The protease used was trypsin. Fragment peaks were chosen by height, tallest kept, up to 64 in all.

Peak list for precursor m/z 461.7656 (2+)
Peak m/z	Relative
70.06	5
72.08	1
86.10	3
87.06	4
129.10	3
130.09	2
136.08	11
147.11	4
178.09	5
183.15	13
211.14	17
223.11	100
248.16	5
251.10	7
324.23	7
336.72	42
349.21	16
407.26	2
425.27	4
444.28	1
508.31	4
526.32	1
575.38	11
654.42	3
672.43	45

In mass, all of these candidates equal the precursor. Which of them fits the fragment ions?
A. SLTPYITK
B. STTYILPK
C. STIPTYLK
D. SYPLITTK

Result: D, SYPLITTK. Matches among the b and y ions: 2 for A, 1 for B, 1 for C and 7 for D.

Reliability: firm
Ions assigned:
86.10 → imm. L/I
129.10 → y1-H2O
130.09 → y1-NH3
136.08 → imm. Y
147.11 → y1
183.15 → internal PL-CO
211.14 → internal PL
223.11 → a2
248.16 → y2
251.10 → b2
324.23 → internal PLI
336.72 → y6++
349.21 → y3
425.27 → internal PLIT
444.28 → y4-H2O
526.32 → internal PLITT
575.38 → y5
654.42 → y6-H2O
672.43 → y6